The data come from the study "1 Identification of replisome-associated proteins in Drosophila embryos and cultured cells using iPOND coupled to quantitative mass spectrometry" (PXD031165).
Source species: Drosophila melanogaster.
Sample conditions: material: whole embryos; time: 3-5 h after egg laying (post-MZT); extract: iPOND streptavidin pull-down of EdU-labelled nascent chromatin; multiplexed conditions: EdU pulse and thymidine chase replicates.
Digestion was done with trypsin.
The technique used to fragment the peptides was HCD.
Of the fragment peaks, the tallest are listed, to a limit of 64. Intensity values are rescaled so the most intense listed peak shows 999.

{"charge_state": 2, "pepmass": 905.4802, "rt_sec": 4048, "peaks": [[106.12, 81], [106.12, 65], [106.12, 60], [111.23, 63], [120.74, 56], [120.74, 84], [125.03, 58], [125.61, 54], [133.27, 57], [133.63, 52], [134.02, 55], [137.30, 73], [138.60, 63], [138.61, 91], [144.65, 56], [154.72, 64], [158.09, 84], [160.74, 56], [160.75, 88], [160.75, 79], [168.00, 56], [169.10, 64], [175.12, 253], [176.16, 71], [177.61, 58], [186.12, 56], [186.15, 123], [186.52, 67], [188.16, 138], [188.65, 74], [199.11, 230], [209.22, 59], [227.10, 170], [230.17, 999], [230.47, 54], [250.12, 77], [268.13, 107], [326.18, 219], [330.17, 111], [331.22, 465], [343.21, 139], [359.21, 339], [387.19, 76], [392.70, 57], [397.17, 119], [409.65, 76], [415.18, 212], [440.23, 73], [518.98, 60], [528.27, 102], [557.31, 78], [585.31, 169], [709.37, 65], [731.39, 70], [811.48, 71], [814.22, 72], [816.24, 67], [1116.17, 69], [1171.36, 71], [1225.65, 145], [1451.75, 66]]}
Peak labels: 158.09 -> y1-NH3+; 175.12 -> y1+; 230.17 -> cleaved tag; 326.18 -> y3-NH3+; 330.17 -> int. SEI; 331.22 -> a1+; 343.21 -> y3+; 359.21 -> b1+; 415.18 -> int. EPTS; 440.23 -> y4-NH3+; 528.27 -> int. PTSEI; 557.31 -> a3+; 585.31 -> b3+; 811.48 -> y7+; 1225.65 -> b9+; 1451.75 -> y13+
Proposed peptide: (+229.16)-EPEPTSEILQNPAR (strong, 90%)
Theoretical neutral mass: 1808.9471 Da
Precursor error: -0.7 ppm
Matched intensity: 50%
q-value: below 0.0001
Protein's organism: Drosophila melanogaster
Precursor neutral mass: 1808.946 Da
Order taken from the database: P2-E3, P4-E7, Q10-N11, P12-A13